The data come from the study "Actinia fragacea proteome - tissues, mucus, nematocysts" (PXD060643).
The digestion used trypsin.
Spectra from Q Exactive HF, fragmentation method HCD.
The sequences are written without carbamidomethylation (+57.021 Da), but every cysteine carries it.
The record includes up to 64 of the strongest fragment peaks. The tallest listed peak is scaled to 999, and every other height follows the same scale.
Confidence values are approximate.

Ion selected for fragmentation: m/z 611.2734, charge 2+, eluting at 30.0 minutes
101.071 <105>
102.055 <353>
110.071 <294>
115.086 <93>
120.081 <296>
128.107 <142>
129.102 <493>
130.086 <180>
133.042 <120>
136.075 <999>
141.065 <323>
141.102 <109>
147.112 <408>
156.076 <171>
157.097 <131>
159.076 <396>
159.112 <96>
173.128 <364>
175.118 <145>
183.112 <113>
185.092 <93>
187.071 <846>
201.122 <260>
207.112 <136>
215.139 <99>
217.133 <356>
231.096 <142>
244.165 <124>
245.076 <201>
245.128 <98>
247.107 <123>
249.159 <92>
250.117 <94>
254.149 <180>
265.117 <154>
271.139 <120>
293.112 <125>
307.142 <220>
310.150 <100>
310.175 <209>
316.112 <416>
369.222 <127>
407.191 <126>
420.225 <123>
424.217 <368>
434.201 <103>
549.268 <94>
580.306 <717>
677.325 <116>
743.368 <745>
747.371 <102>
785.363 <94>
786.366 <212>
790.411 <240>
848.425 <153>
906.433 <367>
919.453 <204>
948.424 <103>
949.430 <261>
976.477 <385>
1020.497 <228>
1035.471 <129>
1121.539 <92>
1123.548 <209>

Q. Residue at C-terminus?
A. The residue is lysine (K).

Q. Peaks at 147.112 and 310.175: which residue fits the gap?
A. A residue mass of 163.063, that of tyrosine (Y), matches the observed gap of 163.063.

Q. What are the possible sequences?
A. ADEYYGVNYK (high, 99%)

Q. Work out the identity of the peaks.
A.
y1	147.112
y2	310.175
y3	424.217
y5	580.306
y6	743.368
y7	906.433
y8	1035.471
b2	187.071
b3	316.112
y1-H2O	129.102
y1-NH3	130.086
y3-NH3	407.191
a2	159.076
int(GVN)	271.139
int(YGVN)	434.201
immonium E	102.055
immonium Y	136.075

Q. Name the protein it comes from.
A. Uncharacterized protein LOC116298900 (LOC116298900, A0A6P8I7V3, Actinia tenebrosa), residues 450 to 459.

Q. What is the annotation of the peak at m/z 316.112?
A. Assignment for m/z 316.112: b3, i.e. the first 3 residues (ADE), charge 1+.

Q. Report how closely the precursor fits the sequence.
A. The calculated value is m/z 611.2748, and the resulting error is -2.2 ppm.